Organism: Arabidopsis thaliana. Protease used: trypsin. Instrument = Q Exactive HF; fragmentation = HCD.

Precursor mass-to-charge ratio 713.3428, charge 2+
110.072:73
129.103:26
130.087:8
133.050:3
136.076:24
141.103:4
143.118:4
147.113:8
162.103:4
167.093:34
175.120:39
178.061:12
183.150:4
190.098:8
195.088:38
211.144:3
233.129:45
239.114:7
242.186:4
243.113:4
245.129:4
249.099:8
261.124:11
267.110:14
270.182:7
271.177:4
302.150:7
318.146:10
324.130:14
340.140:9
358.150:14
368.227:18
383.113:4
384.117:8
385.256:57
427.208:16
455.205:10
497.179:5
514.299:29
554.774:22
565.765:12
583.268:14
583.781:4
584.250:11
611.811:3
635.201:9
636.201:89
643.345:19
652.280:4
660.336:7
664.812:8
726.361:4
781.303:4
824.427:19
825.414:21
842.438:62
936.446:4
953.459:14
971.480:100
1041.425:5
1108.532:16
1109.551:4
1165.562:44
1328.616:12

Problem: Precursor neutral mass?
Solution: Using (m/z − 1.00728) × 2, the mass is 1424.671 Da.

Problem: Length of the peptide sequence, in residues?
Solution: 12 residues long.

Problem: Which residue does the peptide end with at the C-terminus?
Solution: The residue is arginine (R).

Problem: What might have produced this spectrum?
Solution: PYGHEQAEEPIR [99%]

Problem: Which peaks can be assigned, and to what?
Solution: 175.120 is y_1 | 385.256 is y_3 | 514.299 is y_4 | 643.345 is y_5 | 842.438 is y_7 | 971.480 is y_8 | 1108.532 is y_9 | 554.774 is y_9²⁺ | 1165.562 is y_10 | 1328.616 is y_11 | 664.812 is y_11²⁺ | 261.124 is b_2 | 318.146 is b_3 | 455.205 is b_4 | 584.250 is b_5 | 1041.425 is b_9 | 271.177 is y_2-NH3 | 368.227 is y_3-NH3 | 824.427 is y_7-H2O | 825.414 is y_7-NH3 | 243.113 is b_2-H2O | 233.129 is a_2 | 427.208 is a_4 | 167.093 is int. GH-CO | 183.150 is int. PI-CO | 195.088 is int. GH | 211.144 is int. PI | 239.114 is int. HE-CO | 249.099 is int. HE-H2O | 267.110 is int. HE | 324.130 is int. GHE | 358.150 is int. YGH | 110.072 is imm(H) | 136.076 is imm(Y)